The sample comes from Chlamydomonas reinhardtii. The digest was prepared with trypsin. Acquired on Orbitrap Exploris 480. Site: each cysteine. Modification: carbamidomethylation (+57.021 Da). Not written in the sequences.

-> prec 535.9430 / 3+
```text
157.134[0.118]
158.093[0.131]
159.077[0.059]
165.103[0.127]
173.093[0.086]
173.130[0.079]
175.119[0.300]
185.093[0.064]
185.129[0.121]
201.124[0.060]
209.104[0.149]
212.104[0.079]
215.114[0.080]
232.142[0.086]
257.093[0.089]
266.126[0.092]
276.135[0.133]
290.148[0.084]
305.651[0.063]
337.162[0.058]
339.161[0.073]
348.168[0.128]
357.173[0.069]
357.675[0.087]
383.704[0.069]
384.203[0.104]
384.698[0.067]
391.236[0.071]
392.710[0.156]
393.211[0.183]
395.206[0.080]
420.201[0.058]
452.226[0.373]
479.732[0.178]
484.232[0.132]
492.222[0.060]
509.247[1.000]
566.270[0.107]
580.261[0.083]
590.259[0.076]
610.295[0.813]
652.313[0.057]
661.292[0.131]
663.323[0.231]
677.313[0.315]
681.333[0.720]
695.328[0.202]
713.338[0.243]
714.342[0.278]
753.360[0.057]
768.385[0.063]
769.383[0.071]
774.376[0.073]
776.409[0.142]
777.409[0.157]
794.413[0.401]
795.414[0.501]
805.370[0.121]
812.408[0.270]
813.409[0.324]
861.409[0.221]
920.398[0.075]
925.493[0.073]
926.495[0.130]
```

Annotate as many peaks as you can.
- 175.119: y1
- 232.142: y2
- 395.206: y3
- 452.226: y4
- 509.247: y5
- 610.295: y6
- 305.651: y6 2+
- 681.333: y7
- 794.413: y8
- 276.135: b2
- 484.232: b4
- 713.338: b6
- 357.173: b6 2+
- 812.408: b7
- 925.493: b8
- 158.093: y1-NH3
- 215.114: y2-NH3
- 492.222: y5-NH3
- 663.323: y7-H2O
- 776.409: y8-H2O
- 695.328: b6-H2O
- 348.168: b6-H2O 2+
- 157.134: int(LA-CO)
- 159.077: int(TG)
- 173.093: int(AT)
- 173.130: int(TV-CO)
- 185.129: int(LA)
- 201.124: int(TV)
- 209.104: int(AH)
- 266.126: int(HQ)
- 337.162: int(QAH)

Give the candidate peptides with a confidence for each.
FQAHQTVLATGGYGR 99%
Further peaks fit a co-eluting peptide: LPSLANADDR/2 at m/z 536.28, with y2 290.148, y5 590.259, y6 661.292, y7 774.376, y8 861.409